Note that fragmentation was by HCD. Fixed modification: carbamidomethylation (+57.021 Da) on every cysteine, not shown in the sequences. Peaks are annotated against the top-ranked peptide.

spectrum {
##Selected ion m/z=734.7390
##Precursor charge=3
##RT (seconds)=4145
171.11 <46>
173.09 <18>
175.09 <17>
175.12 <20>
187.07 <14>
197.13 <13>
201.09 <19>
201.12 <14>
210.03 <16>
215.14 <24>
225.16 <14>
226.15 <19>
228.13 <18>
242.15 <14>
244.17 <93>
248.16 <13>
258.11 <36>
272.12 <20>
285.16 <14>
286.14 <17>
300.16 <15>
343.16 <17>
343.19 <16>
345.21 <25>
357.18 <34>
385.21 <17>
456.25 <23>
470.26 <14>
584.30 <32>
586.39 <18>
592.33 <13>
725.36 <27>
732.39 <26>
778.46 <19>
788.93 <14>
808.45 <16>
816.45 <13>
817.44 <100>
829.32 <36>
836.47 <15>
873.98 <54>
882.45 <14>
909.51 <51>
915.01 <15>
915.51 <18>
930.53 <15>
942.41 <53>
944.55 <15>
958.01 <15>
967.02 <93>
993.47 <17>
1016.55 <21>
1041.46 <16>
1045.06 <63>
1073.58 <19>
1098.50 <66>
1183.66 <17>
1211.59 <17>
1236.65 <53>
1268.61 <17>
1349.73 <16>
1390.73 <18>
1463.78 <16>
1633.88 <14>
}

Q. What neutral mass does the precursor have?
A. Mass (neutral) 2201.195 Da, computed as (m/z − 1.00728) × 3.

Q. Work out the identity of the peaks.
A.
y2 244.17
y3 345.21
y5 586.39
y7 816.45
y9 1073.58
y10 1236.65
y11 1349.73
y12 1463.78
y12²⁺ 732.39
y13²⁺ 788.93
y14 1633.88
y14²⁺ 817.44
y15²⁺ 873.98
y16²⁺ 909.51
y17²⁺ 967.02
y18²⁺ 1016.55
y19²⁺ 1045.06
b2 171.11
b4 385.21
b5 456.25
y2-H2O 226.15
y14-H2O²⁺ 808.45
y17-H2O²⁺ 958.01
internal DA 187.07
internal LT-H2O 197.13
internal LT 215.14
internal LN 228.13
internal ALG 242.15
internal GVD 272.12
internal GLN 285.16
internal VDA 286.14
internal DAL 300.16
internal DALG 357.18

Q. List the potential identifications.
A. {"LGVDALGLNIYEKDDKLTPK": "99%"}

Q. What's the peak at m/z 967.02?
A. That peak, m/z 967.02, is y17²⁺: the last 17 residues (DALGLNIYEKDDKLTPK), charge 2+.